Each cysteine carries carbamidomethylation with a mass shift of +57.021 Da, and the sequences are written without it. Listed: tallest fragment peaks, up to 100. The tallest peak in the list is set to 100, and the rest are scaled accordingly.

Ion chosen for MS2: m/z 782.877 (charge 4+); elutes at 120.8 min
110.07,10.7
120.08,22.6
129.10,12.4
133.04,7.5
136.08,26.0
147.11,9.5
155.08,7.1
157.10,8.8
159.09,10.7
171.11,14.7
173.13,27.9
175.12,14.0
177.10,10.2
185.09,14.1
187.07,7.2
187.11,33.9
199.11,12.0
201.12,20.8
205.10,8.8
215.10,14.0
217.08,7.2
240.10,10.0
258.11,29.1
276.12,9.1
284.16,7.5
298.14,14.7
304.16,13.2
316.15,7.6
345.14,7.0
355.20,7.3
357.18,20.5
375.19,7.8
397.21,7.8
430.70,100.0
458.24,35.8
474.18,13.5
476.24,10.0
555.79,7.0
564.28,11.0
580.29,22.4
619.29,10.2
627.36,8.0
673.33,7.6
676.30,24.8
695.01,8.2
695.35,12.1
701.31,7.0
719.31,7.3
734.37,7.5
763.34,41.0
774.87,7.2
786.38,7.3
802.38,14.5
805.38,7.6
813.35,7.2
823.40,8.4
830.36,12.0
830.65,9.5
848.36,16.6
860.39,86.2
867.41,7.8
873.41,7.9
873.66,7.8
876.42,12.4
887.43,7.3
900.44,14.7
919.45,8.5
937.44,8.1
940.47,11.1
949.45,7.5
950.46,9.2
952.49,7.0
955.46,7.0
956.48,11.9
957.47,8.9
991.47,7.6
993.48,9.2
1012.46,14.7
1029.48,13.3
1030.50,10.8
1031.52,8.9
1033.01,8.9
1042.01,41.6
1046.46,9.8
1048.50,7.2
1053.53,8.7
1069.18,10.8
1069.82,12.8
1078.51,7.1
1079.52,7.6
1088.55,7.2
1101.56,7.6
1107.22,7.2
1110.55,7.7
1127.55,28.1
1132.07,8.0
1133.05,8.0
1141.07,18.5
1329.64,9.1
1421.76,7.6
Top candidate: SSTVTGGEEPTPSVAYVHTTPGLPSGWEER (confidence 99%)
Modifications: none | Intensity explained: 60% | Neutral mass: 3127.479 Da
Peak assignments:
* 110.07 = immonium H
* 136.08 = immonium Y
* 155.08 = internal PG
* 157.10 = internal PS-CO
* 159.09 = immonium W
* 171.11 = internal VA
* 173.13 = internal TV-CO
* 175.12 = y(1)
* 185.09 = internal PS
* 187.07 = internal GE
* 187.11 = internal SV
* 199.11 = internal PT
* 201.12 = internal TV
* 258.11 = b(3)-H2O
* 276.12 = b(3)
* 284.16 = internal PSV
* 304.16 = y(2)
* 345.14 = internal TGGE
* 355.20 = internal PSVA
* 357.18 = b(4)-H2O
* 375.19 = b(4)
* 430.70 = y(7)++
* 476.24 = b(5)
* 564.28 = y(10)++
* 619.29 = y(4)
* 676.30 = y(5)
* 695.01 = y(19)+++
* 695.35 = y(19)+++ 13C
* 701.31 = b(8)-H2O
* 719.31 = b(8)
* 763.34 = y(6)
* 774.87 = y(14)-NH3++
* 830.36 = b(9)-H2O
* 848.36 = b(9)
* 860.39 = y(7)
* 955.46 = y(8)-H2O
* 993.48 = y(18)++
* 1030.50 = y(9)
* 1033.01 = y(19)-H2O++
* 1042.01 = y(19)++
* 1046.46 = b(11)
* 1078.51 = b(22)++
* 1127.55 = y(10)
* 1132.07 = y(21)-H2O++
* 1141.07 = y(21)++
* 1329.64 = b(14)

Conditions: The sample under study is from Homo sapiens. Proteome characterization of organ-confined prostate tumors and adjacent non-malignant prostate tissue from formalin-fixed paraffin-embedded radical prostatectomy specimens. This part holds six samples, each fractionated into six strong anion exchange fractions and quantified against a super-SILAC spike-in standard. Sample details: material: prostate tissue, FFPE radical prostatectomy; extract: whole cell protein extract, FASP digest; method: super-SILAC spike-in, SAX fractionation, Q Exactive. Cleavage enzyme: trypsin. Frag. method: HCD.